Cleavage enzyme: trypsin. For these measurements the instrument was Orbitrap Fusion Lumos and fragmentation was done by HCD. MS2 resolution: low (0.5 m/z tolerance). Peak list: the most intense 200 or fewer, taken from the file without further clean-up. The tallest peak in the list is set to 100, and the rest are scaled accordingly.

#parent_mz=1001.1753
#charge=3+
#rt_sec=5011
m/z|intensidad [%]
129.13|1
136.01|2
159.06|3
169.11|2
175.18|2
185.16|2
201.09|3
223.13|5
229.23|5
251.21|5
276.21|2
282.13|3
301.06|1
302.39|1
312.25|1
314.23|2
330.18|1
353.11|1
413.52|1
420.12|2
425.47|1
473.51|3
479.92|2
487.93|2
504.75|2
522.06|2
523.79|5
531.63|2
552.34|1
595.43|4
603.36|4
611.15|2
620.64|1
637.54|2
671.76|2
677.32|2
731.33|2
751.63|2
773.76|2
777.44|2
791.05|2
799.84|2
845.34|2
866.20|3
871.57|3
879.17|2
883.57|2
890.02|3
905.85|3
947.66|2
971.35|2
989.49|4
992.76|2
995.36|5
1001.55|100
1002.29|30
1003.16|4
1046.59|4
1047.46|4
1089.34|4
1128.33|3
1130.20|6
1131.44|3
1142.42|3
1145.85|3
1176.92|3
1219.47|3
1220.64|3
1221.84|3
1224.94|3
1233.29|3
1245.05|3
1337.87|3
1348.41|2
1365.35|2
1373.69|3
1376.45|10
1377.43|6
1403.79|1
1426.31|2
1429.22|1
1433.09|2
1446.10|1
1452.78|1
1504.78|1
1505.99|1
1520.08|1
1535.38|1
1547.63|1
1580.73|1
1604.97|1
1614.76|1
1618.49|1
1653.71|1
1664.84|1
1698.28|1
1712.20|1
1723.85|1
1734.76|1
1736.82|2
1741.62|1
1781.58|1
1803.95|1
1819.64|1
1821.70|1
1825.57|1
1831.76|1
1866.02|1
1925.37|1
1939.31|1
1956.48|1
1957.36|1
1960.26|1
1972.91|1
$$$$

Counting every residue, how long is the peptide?
Its length is 27 residues.

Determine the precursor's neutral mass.
The value is 3000.504 Da, the product of (m/z − 1.00728) and 3.

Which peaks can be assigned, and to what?
| m/z | ion |
|---|---|
| 175.18 | y(1) |
| 223.13 | a(2) |
| 251.21 | b(2) |
| 302.39 | y(5) 2+ |
| 523.79 | y(9) 2+ |
| 603.36 | y(5) |
| 611.15 | y(11) 2+ |
| 905.85 | b(25) 3+ |
| 995.36 | precursor-H2O 3+ |
| 1046.59 | y(9) |
| 1176.92 | y(21) 2+ |
| 1220.64 | y(11) |
| 1233.29 | y(22) 2+ |
| 1337.87 | b(12) |
| 1376.45 | y(25) 2+ |
| 1433.09 | y(26) 2+ |
| 1664.84 | y(15) |

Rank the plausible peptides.
HIGNDIVTIVFQEGEESSPAFKPSMIR (very high)